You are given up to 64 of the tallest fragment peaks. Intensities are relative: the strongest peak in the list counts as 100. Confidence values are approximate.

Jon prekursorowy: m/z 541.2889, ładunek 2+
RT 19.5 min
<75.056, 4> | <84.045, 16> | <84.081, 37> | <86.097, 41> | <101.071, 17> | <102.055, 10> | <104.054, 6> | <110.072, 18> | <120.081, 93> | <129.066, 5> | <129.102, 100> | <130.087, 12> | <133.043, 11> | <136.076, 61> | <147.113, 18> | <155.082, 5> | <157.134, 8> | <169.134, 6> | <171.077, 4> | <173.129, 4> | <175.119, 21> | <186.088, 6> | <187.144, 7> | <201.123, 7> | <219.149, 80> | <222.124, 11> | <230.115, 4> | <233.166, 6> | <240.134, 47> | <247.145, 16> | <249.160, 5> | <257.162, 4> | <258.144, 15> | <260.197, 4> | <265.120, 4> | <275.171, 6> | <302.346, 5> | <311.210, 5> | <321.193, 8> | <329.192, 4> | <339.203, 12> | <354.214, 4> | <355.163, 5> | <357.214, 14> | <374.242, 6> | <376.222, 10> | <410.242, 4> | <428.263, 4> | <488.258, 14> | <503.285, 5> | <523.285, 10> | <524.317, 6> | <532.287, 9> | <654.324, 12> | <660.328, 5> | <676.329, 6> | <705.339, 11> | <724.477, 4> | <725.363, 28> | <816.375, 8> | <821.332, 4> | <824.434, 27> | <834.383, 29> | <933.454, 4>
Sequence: EKVAMFTQK [99%]
Chemical formula: C48H80N12O14S; Monoisotopic mass: 1080.5638 Da; Neutral mass: 1080.563 Da
Matched peaks:
| m/z | ion |
|---|---|
| 129.102 | y1-H2O |
| 120.081 | imm. F |
| 240.134 | b2-H2O |
| 84.081 | imm. K-NH3 |
| 725.363 | y6 |
| 824.434 | y7 |
| 147.113 | y1 |
| 101.071 | imm. Q |
| 84.045 | imm. E-H2O |
| 258.144 | b2 |
| 357.214 | b3 |
| 339.203 | b3-H2O |
| 654.324 | y5 |
| 130.087 | y1-NH3 |
| 523.285 | y4 |
| 376.222 | y3 |
| 102.055 | a1 |
| 532.287 | parent-H2O²⁺ |
| 104.054 | imm. M |
| 275.171 | y2 |
| 410.242 | b4-H2O |
| 257.162 | y2-H2O |

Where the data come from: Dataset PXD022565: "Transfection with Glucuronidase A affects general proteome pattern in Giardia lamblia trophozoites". Sample organism: Giardia duodenalis assemblage B. Sample conditions: strain: WBC6; material: trophozoites; genotype: wild type (untransfected); medium: modified TYI-S-33. Proteins were subjected to digestion with trypsin. Data were collected with HCD fragmentation on Q Exactive HF.